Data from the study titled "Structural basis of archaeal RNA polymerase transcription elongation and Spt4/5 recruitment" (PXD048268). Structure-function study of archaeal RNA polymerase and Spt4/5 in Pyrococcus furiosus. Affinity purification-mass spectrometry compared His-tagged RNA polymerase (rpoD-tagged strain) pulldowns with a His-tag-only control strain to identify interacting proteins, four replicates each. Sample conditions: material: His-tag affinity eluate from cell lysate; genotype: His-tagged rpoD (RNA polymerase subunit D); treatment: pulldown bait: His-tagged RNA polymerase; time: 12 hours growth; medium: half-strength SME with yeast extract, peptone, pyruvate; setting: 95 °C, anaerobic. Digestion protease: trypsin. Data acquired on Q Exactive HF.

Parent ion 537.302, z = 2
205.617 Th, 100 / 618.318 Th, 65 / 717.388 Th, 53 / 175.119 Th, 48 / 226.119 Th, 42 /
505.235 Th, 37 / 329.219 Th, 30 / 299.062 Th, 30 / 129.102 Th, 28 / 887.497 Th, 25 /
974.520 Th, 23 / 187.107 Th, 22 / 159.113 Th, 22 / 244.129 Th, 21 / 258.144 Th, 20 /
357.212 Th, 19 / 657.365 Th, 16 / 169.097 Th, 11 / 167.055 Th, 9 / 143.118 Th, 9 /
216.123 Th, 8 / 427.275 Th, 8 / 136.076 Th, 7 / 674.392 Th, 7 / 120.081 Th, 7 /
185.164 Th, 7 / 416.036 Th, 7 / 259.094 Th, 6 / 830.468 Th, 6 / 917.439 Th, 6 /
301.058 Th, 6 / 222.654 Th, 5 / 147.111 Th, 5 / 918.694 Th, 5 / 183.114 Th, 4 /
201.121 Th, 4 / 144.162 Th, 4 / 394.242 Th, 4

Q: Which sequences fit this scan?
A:
1. VSGLVISNER (confidence 0.99)

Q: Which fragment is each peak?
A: 618.318 = y5; 717.388 = y6; 175.119 = y1; 226.119 = b3-H2O; 505.235 = y4; 329.219 = a4; 887.497 = y8; 974.520 = y9; 187.107 = b2; 159.113 = a2; 244.129 = b3; 258.144 = internal SGL; 357.212 = b4; 169.097 = b2-H2O; 830.468 = y7; 183.114 = internal IS-H2O; 201.121 = internal IS

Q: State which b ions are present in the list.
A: b2, b3 and b4.

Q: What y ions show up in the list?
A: y1, y4, y5, y6, y7, y8 and y9.